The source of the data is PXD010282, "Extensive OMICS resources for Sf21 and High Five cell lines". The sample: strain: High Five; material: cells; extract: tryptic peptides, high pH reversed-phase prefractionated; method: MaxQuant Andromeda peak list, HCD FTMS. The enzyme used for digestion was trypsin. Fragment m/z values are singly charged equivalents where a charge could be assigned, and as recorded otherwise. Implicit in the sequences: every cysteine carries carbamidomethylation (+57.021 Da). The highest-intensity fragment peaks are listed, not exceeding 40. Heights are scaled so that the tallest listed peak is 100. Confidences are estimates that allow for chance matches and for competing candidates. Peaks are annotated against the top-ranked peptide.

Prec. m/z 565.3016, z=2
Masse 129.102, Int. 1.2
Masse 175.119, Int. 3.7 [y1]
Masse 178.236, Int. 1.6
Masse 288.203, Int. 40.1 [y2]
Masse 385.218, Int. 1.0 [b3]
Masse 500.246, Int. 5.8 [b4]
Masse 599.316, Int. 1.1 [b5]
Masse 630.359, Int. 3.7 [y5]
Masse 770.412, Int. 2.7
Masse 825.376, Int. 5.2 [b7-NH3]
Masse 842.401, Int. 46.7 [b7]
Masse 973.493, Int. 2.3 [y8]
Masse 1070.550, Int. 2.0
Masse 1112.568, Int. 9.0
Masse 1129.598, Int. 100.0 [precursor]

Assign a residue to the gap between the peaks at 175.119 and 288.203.
Difference 113.084, in line with leucine or isoleucine (L/I) (residue mass 113.084).

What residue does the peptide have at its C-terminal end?
That is arginine (R).

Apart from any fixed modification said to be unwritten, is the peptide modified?
No, nothing to report.

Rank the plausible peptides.
- RVEDVQDLR - very high

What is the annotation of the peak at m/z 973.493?
The peak at m/z 973.493 is the ion y8, which here means the last 8 residues (VEDVQDLR), charge 1+.